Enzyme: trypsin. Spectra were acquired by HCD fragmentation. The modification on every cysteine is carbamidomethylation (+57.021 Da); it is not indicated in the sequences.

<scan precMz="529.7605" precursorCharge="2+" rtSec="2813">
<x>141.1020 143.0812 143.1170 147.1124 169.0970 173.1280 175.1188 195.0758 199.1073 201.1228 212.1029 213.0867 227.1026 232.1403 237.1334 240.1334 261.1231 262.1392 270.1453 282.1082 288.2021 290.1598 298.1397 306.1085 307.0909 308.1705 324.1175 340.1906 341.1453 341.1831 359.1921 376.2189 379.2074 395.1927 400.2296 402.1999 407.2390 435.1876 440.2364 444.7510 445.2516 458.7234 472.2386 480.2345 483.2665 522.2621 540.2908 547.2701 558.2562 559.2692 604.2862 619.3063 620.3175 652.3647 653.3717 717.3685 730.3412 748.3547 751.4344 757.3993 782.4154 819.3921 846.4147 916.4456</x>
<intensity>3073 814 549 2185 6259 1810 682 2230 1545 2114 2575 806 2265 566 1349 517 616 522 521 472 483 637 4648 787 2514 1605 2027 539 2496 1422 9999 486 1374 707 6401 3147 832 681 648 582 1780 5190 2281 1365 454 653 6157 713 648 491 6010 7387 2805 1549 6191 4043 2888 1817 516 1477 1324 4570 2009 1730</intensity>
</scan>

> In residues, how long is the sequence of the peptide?
It has 10 residues.

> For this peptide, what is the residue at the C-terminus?
Lysine, written K.

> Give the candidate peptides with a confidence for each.
AAPAEPYPDK
Confidence: 99%

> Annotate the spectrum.
147.1124 (y1), 262.1392 (y2), 359.1921 (y3), 619.3063 (y5), 748.3547 (y6), 819.3921 (y7), 916.4456 (y8), 458.7234 (y8++), 143.0812 (b2), 240.1334 (b3), 341.1831 (y3-H2O), 730.3412 (y6-H2O), 298.1397 (int. PAE), 395.1927 (int. PAEP), 558.2562 (int. PAEPY)
Another precursor seems to contribute: AVHVLYTQK, 2+, precursor 529.80. Ions: 308.1705 (b3), 376.2189 (y3), 407.2390 (b4), 652.3647 (y5), 751.4344 (y6)